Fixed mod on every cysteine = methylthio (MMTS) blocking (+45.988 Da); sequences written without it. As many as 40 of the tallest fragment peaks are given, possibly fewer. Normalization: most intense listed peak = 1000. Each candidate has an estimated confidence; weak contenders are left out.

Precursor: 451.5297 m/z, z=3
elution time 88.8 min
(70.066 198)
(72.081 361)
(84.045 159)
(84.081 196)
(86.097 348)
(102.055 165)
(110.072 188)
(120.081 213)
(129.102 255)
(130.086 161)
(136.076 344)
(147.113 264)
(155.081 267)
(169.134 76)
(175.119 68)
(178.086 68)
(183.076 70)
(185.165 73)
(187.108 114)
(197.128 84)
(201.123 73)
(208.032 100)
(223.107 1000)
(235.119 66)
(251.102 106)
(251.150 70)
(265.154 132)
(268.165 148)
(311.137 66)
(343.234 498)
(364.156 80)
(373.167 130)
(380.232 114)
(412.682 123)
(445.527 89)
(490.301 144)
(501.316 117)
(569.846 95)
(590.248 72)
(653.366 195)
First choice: QAEEAPHFCFK, probability 90%
Molecular formula: C60H85N15O17S2 | Calculated monoisotopic mass: 1351.5689 Da | Error: -1.2 ppm | Share of listed intensity explained: 34% | From protein: Scm-like with four MBT domains protein 2 (Sfmbt2, Q5DTW2) | Protein positions: 389-399 | Taxon: Mus musculus
Fragment assignments: y1 (147.113), y1-H2O (129.102), imm. F (120.081), imm. P (70.066), imm. K-NH3 (84.081), imm. H (110.072), imm. E (102.055), y1-NH3 (130.086), imm. E-H2O (84.045), b7-H2O++ (373.167), y6++ (412.682), parent-H2O+++ (445.527), y5++ (364.156), y4 (590.248), b2-NH3 (183.076), b3-H2O (311.137)

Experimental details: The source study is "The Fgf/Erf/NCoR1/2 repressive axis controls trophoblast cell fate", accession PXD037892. Taxon: Mus musculus. Recorded for this sample: strain: TSGFP trophoblast stem cell line; material: trophoblast stem cells; genotype: Tbl1x-3xFlag overexpression; treatment: PD0325901; dose: 3 µM; extract: anti-FLAG co-immunoprecipitation of nuclear extract, on-bead digest; method: Q Exactive HF. Digestion enzyme: trypsin. The peptide ions were fragmented by HCD.